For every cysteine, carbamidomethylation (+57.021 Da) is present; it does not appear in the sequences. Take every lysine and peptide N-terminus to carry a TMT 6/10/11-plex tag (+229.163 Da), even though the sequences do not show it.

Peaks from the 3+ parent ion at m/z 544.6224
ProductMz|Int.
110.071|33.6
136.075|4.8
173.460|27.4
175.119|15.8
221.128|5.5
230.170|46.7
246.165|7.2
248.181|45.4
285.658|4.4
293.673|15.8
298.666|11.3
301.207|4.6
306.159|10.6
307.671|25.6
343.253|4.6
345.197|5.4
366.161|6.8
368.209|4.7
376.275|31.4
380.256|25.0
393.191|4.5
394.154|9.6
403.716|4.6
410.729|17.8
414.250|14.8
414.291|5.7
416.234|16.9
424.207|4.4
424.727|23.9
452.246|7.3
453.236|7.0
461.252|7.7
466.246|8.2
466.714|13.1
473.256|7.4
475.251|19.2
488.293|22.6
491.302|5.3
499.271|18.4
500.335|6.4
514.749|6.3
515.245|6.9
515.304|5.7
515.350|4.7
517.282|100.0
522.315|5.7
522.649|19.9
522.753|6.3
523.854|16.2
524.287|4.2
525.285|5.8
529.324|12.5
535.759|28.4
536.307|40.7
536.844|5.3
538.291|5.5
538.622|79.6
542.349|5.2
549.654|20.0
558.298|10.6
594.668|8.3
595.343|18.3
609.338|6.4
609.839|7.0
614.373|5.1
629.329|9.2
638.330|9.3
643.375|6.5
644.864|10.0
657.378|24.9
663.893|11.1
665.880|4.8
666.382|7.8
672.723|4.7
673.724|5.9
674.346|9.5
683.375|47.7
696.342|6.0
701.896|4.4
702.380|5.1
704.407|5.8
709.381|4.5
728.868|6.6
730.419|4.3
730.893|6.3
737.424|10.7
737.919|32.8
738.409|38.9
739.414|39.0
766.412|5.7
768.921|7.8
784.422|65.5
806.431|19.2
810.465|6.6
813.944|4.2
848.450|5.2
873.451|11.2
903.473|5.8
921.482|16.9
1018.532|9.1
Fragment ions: 376.275 -> y1; 536.307 -> y2; 683.375 -> y3; 784.422 -> y4; 921.482 -> y5; 1018.532 -> y6; 558.298 -> y7++; 416.234 -> b2; 517.282 -> b3; 848.450 -> b6; 424.727 -> b6++; 475.251 -> b7++; 766.412 -> y4-H2O; 903.473 -> y5-H2O; 499.271 -> b3-H2O; 466.246 -> b7-H2O++; 538.622 -> precursor-H2O+++; 110.071 -> Imm-H; 230.170 -> cleaved tag
Peptide candidates:
#1 GETPPHTFCK (probable)
Modifications: only the fixed ones
Calculated mass: 1630.8543 Da
Precursor error: -5.5 ppm
Cleavages seen: 8 of 9
Protein's organism: Homo sapiens
Precursor neutral mass: 1630.845 Da
Stretches of unproven order: G1-E2

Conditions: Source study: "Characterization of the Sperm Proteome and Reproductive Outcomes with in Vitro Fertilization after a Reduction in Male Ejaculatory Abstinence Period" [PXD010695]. This one is from Homo sapiens. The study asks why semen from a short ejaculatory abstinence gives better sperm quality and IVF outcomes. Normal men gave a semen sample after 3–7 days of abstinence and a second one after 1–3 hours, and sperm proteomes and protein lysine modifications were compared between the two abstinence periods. Recorded for this sample: material: sperm from semen; clinical group: normal. The enzyme used for digestion was trypsin. Spectra were recorded on Orbitrap Fusion using HCD fragmentation.